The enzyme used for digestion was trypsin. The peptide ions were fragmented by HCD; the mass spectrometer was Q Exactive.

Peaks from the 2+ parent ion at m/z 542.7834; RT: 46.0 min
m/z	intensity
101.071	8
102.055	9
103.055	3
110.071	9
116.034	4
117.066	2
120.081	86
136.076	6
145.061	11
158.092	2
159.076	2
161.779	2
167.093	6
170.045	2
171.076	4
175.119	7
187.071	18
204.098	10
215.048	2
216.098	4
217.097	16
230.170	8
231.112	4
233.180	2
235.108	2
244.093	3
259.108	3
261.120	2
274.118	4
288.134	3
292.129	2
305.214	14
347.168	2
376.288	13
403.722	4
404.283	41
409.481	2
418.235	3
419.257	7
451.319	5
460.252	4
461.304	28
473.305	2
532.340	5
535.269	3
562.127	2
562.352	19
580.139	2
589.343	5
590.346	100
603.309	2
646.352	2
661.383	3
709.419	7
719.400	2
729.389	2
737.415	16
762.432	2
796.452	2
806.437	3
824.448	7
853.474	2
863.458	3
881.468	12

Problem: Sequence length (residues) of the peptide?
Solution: The peptide has 8 residues.

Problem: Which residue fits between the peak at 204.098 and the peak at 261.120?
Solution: The match is glycine (G): gap 57.022, residue mass 57.021.

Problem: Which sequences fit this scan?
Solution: [TMTpro]-VGEFSGAN (prob. 98%)

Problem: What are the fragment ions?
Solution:
| m/z | ion |
|---|---|
| 204.098 | y2 |
| 261.120 | y3 |
| 404.283 | b1 |
| 461.304 | b2 |
| 590.346 | b3 |
| 737.415 | b4 |
| 824.448 | b5 |
| 881.468 | b6 |
| 116.034 | y1-NH3 |
| 187.071 | y2-NH3 |
| 244.093 | y3-NH3 |
| 719.400 | b4-H2O |
| 806.437 | b5-H2O |
| 863.458 | b6-H2O |
| 376.288 | a1 |
| 562.352 | a3 |
| 709.419 | a4 |
| 796.452 | a5 |
| 853.474 | a6 |
| 117.066 | internal SG-CO |
| 145.061 | internal SG |
| 216.098 | internal SGA |
| 217.097 | internal FS-H2O |
| 235.108 | internal FS |
| 274.118 | internal FSG-H2O |
| 292.129 | internal FSG |
| 102.055 | E immonium |
| 120.081 | F immonium |
| 305.214 | whole tag |

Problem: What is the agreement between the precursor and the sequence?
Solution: The theoretical m/z is 542.7833, which gives an error of +0.1 ppm.